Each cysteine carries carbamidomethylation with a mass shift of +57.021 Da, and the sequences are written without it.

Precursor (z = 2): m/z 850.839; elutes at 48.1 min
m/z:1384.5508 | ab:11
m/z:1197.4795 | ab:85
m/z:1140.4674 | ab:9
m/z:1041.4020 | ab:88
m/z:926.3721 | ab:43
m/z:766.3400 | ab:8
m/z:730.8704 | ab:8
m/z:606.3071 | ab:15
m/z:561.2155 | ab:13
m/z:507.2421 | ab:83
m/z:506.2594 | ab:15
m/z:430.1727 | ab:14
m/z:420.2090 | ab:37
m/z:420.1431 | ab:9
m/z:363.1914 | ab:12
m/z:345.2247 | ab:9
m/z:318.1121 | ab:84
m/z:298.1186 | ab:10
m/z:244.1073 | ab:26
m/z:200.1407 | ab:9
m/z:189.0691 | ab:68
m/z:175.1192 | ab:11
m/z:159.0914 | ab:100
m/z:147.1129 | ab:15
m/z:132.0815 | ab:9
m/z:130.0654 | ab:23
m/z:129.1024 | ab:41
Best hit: MGEWGVDCCVSGSQ(deam)K
Confidence: probable
Calculated monoisotopic mass: 1699.6640 Da | Intensity explained: 87% | Bonds covered: 12 of 14 | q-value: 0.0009 | Residues whose order the peaks leave open: M1-G2, S13-Q14
Ions assigned:
y1-H2O 129.1024
y1 147.1129
immonium W 159.0914
b2 189.0691
int(WG) 244.1073
b3 318.1121
y3 363.1914
y4 420.2090
int(GEWG) 430.1727
y5 507.2421
b5 561.2155
y6 606.3071
y7 766.3400
y8 926.3721
y9 1041.4020
y10 1140.4674
y11 1197.4795

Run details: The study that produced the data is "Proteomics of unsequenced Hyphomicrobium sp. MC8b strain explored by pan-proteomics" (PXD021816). The sample was sourced from Hyphomicrobium sp. MC8b. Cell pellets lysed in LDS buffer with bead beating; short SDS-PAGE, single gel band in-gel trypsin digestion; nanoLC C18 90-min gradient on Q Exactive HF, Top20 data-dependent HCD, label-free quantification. Recorded for this sample: strain: MC8b; material: cells; medium: mineral minimal medium; time: exponential phase; genome: PRJEB40967. The sample was digested using trypsin. Instrument used: Q Exactive HF.